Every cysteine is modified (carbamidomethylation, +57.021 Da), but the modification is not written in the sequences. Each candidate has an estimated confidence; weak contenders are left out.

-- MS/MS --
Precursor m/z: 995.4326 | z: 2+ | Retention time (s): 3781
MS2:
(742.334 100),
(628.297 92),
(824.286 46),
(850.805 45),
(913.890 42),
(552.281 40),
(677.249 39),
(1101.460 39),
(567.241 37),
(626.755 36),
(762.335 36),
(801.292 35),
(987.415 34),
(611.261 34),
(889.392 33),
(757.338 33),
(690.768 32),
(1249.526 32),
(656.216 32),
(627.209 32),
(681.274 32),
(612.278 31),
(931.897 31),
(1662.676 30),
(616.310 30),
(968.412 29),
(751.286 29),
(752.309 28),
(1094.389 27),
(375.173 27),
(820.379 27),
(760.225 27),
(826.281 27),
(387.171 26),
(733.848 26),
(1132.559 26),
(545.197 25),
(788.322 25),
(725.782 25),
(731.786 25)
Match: DLVNDANFDCSSTGFSLQ
Confidence: 0.60
Precursor neutral mass: 1988.851 Da
Ions assigned: 611.261 -> b6-NH3, 628.297 -> b6, 742.334 -> b7, 889.392 -> b8, 968.412 -> y9-H2O, 987.415 -> b9-NH3, 1101.460 -> y10, 1662.676 -> y15

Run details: Sample from Arabidopsis thaliana. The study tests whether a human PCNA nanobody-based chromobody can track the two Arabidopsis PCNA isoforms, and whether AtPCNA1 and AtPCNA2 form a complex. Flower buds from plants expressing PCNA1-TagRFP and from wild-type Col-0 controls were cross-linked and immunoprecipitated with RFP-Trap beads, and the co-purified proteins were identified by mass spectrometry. Sample details: material: flower buds; genotype: pPCNA1-PCNA1-TagRFP expressing; treatment: pull-down with RFP-Trap; extract: formaldehyde cross-linked RFP-Trap immunoprecipitate. Proteolytic enzyme: trypsin. For these measurements the instrument was timsTOF Pro 2.